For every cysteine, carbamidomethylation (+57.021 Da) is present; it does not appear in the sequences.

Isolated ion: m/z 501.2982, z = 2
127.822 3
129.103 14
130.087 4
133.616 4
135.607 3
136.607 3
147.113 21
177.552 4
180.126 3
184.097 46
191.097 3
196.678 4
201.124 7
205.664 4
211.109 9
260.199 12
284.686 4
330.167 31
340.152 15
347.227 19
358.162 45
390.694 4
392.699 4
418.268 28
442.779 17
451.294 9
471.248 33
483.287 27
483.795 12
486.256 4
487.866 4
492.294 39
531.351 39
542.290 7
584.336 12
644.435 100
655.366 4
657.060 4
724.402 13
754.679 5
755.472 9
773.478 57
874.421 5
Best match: K[+100.0160]ELLASLK 90%
Modified residues: succinylation on K1 | Elemental formula: C45H80N10O15 | Theoretical neutral mass: 1000.5805 Da | Error: +1.4 ppm | Bonds covered: 7 of 7 | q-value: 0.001 | From protein: ATP synthase subunit alpha, mitochondrial (ATP1, P07251) | Peptide ends: one end was not made by the enzyme | Residues the ladder does not order: none
Assignments: 129.10 [y1-H2O]; 130.09 [y1-NH3]; 147.11 [y1]; 201.12 [a1]; 260.20 [y2]; 330.17 [a2]; 340.15 [b2-H2O]; 347.23 [y3]; 358.16 [b2]; 418.27 [y4]; 471.25 [b3]; 492.29 [prec-H2O++]; 531.35 [y5]; 584.34 [b4]; 644.44 [y6]; 655.37 [b5]; 755.47 [y7-H2O]; 773.48 [y7]

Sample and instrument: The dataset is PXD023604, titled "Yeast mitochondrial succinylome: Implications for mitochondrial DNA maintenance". This sample is of Saccharomyces cerevisiae origin. The study maps lysine succinylation of proteins in purified mitochondria of Saccharomyces cerevisiae. Mitoplasts from wild type and an LSC1 deletion strain (succinyl-CoA ligase subunit) were analysed in biological triplicates, with anti-succinyllysine enrichment and a protein background aliquot. Conditions of this sample: material: mitochondria (mitoplasts); genotype: wild type; extract: anti-succinyllysine enrichment. Digestion was done with trypsin. The mass spectrometer used was LTQ Orbitrap Elite, with HCD as the fragmentation method.